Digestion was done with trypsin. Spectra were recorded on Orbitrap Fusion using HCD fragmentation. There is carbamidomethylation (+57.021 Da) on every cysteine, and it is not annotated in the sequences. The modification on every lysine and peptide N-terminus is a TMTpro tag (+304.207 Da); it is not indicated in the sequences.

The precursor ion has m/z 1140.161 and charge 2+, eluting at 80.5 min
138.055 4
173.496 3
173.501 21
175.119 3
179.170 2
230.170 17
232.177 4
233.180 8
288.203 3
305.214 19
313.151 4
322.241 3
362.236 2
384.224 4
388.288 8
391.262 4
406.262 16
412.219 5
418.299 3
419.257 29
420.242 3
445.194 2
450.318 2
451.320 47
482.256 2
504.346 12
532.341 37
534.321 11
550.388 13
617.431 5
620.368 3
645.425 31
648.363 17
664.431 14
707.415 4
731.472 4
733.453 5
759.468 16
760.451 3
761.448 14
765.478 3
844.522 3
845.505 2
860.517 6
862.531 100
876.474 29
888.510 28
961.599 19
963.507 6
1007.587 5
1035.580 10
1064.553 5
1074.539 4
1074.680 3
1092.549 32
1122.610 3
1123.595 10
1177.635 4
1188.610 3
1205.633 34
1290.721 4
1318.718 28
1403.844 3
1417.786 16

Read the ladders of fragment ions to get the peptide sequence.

Precursor m/z 1140.161, charge 2+, neutral mass 2278.307 Da.

The y-ion series, read from the C-terminus, with a start of 19.018 (water plus a proton):
y1 451.320: +432.302 = K(+304.21)
y2 550.388: +99.068 = V
y3 664.431: +114.043 = N
y4 765.478: +101.047 = T
y5 862.531: +97.053 = P
y6 961.599: +99.068 = V
y7 1074.680: +113.081 = L/I
y ion 1403.844: +329.164 = a gap, left open
From the last y ion to the intact peptide (MH+): 875.47 = a gap, left open

b ions read from the N-terminal end; the starting point is a proton (1.007):
b1 406.262: +405.255 = T with the terminal +304.21
b2 534.321: +128.059 = Q
b3 648.363: +114.042 = N
b4 761.448: +113.085 = L/I
b5 876.474: +115.026 = D
b6 963.507: +87.033 = S
b7 1092.549: +129.042 = E
b8 1205.633: +113.084 = L/I
b9 1318.718: +113.085 = L/I
b10 1417.786: +99.068 = V

TQNLDSELIVPTNVK matches; calculated mass 2278.303 Da. Note that the steps do not separate L from I.

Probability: 99%
Annotation:
862.53	y5
451.32	y1
1205.63	b8
1092.55	b7
876.47	b5
1318.72	b9
305.21	intact tag
961.60	y6
648.36	b3
1417.79	b10
406.26	b1
761.45	b4
664.43	y3
550.39	y2
534.32	b2
963.51	b6
1064.55	a7
733.45	a4
412.22	internal VPTN
313.15	internal PTN
1074.54	b7-H2O
1290.72	a9
1177.64	a8
844.52	y5-H2O
620.37	a3
1188.61	b8-NH3
765.48	y4
1074.68	y7
1403.84	y10
445.19	internal LDSE
845.51	y5-NH3